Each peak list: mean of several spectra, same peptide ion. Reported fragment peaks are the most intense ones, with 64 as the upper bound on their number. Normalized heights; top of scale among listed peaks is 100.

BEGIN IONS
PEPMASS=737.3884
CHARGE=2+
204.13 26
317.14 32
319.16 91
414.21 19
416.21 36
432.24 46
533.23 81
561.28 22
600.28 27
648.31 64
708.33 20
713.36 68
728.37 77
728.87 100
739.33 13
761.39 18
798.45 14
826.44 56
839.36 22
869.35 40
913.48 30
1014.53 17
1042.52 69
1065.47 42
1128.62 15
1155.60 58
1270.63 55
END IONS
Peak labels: 204.13 is y2; 319.16 is y3; 414.21 is b3; 432.24 is y4; 561.28 is y5; 600.28 is b4; 648.31 is y6; 713.36 is b5; 728.37 is precursor-H2O 2+; 728.87 is precursor-NH3 2+; 761.39 is y7; 798.45 is a6; 826.44 is b6; 913.48 is b7; 1014.53 is a8; 1042.52 is b8; 1155.60 is b9; 1270.63 is b10
Candidate: RQEWLLSELN[+0.9840]GK - 99%
Modified residues: deamidation on N10
Matched intensity: 74%
Bonds covered: 8 of 11
Organism: Zea mays
Residues whose order the peaks leave open: R1-E3, G11-K12

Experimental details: In terms of species, the sample is from Zea mays. Which fragmentation method? CID.